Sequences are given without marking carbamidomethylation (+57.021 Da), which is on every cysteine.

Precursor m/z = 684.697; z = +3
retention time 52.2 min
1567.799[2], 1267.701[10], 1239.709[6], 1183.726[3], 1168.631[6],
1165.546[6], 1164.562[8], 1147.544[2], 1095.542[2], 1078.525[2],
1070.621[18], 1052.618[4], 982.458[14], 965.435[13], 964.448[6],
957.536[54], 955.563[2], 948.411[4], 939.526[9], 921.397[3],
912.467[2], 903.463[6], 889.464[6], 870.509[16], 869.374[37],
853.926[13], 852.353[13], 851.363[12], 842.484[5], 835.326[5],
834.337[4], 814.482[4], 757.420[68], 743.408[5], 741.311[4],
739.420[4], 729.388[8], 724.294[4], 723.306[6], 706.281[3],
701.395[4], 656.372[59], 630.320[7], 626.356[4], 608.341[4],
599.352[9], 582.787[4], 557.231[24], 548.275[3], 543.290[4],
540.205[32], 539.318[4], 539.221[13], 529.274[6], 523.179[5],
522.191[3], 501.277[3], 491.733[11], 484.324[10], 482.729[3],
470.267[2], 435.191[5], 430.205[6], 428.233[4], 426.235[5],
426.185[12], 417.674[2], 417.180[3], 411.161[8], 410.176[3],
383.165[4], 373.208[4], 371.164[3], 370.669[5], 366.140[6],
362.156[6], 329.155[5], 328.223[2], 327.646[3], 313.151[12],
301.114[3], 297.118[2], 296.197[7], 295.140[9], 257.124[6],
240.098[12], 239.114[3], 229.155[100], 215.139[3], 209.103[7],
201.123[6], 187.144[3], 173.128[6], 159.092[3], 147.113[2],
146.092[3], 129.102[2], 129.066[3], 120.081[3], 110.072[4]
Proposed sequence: QQGNEPSQILSLTGDRVPL (prob. 0.99)
Elemental formula: C87H146N26O31
Theoretical neutral mass: 2051.0647 Da
Share of listed intensity explained: 74%
Bond coverage: 13 of 18
Source protein: Nucleoporin Nup43 (NUP43, Q8NFH3)
Organism: Homo sapiens
What each peak is: 229.155 is y(2), 757.420 is y(7), 656.372 is y(6), 957.536 is y(9), 869.374 is b(8), 540.205 is b(5)-NH3, 557.231 is b(5), 1070.621 is y(10), 870.509 is y(8), 982.458 is b(9), 852.353 is b(8)-NH3, 965.435 is b(9)-NH3, 539.221 is b(5)-H2O, 853.926 is b(16)-H2O 2+, 240.098 is b(2)-NH3, 313.151 is int. PSQ, 851.363 is b(8)-H2O, 484.324 is y(4), 295.140 is int. PSQ-H2O, 939.526 is y(9)-H2O, 599.352 is y(5), 1164.562 is b(11)-H2O, 411.161 is b(4)-NH3, 173.128 is int. LS-CO, 903.463 is b(17)-H2O 2+, 201.123 is int. LS, 723.306 is b(7)-H2O, 257.124 is b(2), 430.205 is int. TGDR, 964.448 is b(9)-H2O, 1165.546 is b(11)-NH3, 426.235 is int. PSQI, 329.155 is int. GDR, 539.318 is int. PSQIL, 1052.618 is y(10)-H2O, 724.294 is b(7)-NH3, 741.311 is b(7), 301.114 is int. GNE, 187.144 is int. LT-CO, 410.176 is b(4)-H2O, 239.114 is b(2)-H2O, 215.139 is int. LT, 1095.542 is b(10), 912.467 is b(17) 2+, 328.223 is y(3), 1078.525 is b(10)-NH3, 470.267 is y(9)-H2O 2+, 297.118 is b(3)-NH3

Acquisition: The sample was taken from Homo sapiens. How were the ions fragmented? By HCD.